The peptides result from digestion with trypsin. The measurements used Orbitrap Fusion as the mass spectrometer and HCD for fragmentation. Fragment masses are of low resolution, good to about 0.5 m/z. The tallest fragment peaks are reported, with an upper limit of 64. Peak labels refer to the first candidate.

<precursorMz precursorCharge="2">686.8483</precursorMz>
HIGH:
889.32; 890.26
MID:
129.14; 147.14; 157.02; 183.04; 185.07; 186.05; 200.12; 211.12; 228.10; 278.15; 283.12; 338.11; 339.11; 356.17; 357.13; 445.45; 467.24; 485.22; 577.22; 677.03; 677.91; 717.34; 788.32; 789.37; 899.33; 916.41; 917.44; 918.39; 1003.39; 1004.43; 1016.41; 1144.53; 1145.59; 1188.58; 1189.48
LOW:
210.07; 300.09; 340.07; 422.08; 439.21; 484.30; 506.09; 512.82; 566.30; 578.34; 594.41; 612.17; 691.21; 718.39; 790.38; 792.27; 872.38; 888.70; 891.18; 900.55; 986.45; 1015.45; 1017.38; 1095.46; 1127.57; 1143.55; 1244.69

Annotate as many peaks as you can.
147.14 (y1) | 278.15 (y2) | 506.09 (y4) | 577.22 (y5) | 691.21 (y6) | 792.27 (y7) | 889.32 (y8) | 445.45 (y8(2+)) | 1003.39 (y9) | 566.30 (y10(2+)) | 1188.58 (y11) | 185.07 (b2) | 484.30 (b5) | 1095.46 (b11) | 872.38 (y8-17) | 986.45 (y9-17) | 467.24 (b5-17) | 157.02 (a2) | 677.91 (precursor-18(2+)) | 890.26 (y8+i) | 1004.43 (y9+i) | 1189.48 (y11+i)

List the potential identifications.
ALGQNPTNAEVMK
How sure: very high, 99%
Other candidates: nothing close